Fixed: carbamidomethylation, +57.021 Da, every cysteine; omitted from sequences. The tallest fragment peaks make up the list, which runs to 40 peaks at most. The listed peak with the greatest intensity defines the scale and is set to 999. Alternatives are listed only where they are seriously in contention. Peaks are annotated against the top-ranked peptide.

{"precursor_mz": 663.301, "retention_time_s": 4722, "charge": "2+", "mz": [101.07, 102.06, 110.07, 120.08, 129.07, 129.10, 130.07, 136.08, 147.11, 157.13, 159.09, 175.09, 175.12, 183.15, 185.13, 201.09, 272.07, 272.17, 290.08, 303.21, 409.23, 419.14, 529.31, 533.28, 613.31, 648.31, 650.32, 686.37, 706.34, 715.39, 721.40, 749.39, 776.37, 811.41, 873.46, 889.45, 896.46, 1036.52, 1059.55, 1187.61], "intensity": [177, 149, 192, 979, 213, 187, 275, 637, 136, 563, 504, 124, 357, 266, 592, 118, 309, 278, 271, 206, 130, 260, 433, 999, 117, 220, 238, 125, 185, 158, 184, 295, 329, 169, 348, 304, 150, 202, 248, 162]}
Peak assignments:
y1 +R	175.12
y4 +PFN	533.28
y5 +D	648.31
y6 +Q	776.37
y7 +L	889.45
y8 +F	1036.52
b2 +EC	290.08
b2-H2O	272.07
b3-H2O	419.14
a1	102.06
immonium Q	101.07
immonium F	120.08
Peptide call: ECFLQDPFNR (prob. 99%)
Elemental formula: C58H84N16O18S | Intensity explained: 39% | Species: Mus musculus | Neutral mass: 1324.587 Da | Order not shown by the fragments: E1-C2, P7-N9

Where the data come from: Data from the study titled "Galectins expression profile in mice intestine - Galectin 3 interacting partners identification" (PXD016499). The sample under study is from Mus musculus. The sample: strain: C57BL/6; material: jejunum enterocytes. Proteins were proteolysed with trypsin. The technique used to fragment the peptides was HCD.